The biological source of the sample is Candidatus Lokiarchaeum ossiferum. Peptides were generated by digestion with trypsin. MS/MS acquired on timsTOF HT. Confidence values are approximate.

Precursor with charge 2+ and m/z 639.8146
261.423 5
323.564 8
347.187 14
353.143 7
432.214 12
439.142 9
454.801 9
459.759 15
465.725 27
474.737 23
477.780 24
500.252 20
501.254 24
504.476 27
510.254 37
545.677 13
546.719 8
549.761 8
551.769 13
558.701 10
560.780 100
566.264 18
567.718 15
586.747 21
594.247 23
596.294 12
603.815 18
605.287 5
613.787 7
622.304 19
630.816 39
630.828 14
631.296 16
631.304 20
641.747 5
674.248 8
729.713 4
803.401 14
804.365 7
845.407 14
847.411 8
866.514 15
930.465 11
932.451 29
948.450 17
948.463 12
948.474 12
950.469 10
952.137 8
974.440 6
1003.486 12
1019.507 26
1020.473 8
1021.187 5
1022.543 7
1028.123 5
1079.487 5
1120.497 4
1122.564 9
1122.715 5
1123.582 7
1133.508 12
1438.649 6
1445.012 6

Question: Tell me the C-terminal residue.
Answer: It is lysine (K).

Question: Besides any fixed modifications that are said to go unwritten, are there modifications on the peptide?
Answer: Negative.

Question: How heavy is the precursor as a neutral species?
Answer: In daltons, 1277.615, from (m/z − 1.00728) × 2.

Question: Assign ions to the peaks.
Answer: {"y10++": 560.780, "precursor-H2O++": 630.816, "y9++": 510.254, "y8-H2O++": 465.725, "y9": 1019.507, "y9-H2O++": 501.254, "y8++": 474.737, "precursor-NH3++": 631.296, "y3": 347.187, "b8": 803.401, "y10-H2O++": 551.769, "b5": 432.214, "b10": 1003.486, "y11++": 596.294, "y8": 948.463, "y8-H2O": 930.465, "y7": 847.411, "y5": 605.287}

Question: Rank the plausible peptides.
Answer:
#1 SATATNKEEAEK (confident)

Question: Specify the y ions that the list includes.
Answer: y3, y5, y7, y8, y9, y10 and y11.